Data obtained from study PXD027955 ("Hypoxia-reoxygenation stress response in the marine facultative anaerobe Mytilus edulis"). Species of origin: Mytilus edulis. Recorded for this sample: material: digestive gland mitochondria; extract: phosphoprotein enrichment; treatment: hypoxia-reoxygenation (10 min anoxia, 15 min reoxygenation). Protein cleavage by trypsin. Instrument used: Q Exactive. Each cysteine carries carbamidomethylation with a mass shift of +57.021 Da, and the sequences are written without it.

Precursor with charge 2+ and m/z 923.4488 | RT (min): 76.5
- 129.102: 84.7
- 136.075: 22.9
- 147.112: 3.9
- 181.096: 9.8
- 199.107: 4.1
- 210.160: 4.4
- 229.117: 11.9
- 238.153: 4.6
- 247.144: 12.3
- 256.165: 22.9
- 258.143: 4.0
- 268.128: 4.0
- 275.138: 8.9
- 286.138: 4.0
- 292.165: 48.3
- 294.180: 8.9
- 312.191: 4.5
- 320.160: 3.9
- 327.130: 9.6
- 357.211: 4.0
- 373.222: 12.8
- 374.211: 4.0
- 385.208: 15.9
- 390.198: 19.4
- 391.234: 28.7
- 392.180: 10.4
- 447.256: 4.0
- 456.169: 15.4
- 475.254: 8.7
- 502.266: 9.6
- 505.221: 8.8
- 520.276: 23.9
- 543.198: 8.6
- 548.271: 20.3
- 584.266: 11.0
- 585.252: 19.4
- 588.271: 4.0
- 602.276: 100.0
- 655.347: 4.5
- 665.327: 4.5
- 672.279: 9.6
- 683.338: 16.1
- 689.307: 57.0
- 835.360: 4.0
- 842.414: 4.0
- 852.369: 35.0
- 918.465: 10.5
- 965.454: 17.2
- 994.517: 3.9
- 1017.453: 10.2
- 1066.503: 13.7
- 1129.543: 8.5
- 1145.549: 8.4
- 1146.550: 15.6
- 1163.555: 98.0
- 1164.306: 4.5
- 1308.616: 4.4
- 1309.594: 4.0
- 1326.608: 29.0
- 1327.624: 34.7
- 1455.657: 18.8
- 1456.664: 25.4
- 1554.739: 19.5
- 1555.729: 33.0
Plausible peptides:
#1 YKVEYPTLYSPDNEK: near certain, 99%
Elemental formula: C85H124N18O28
Calculated mass: 1844.8832 Da
Precursor error: -0.1 ppm
From protein: Glutathione S-transferase 3, mitochondrial (MEDL_67844, A0A8S3VIE3)
Location: 66-80
Taxon: Mytilus edulis
Order not fixed by the main ion series: Y1-K2, N13-E14
Fragment matches:
129.102 → y1-H2O
136.075 → imm Y
147.112 → y1
181.096 → internal PT-H2O
199.107 → internal PT
229.117 → internal VE
258.143 → y2-H2O
275.138 → b2-NH3
292.165 → b2
294.180 → internal PTL-H2O
312.191 → internal PTL
327.130 → internal PDN
357.211 → internal KVE
373.222 → b3-H2O
390.198 → y3
391.234 → b3
392.180 → internal VEY
456.169 → internal PDNE
475.254 → internal YPTL
502.266 → b4-H2O
505.221 → y4
520.276 → b4
584.266 → y5-H2O
585.252 → y5-NH3
602.276 → y5
655.347 → a5
665.327 → b5-H2O
672.279 → y6-NH3
683.338 → b5
689.307 → y6
852.369 → y7
965.454 → y8
994.517 → b8
1066.503 → y9
1145.549 → y10-H2O
1163.555 → y10
1308.616 → y11-H2O
1309.594 → y11-NH3
1326.608 → y11
1455.657 → y12
1456.664 → y12 iso1
1554.739 → y13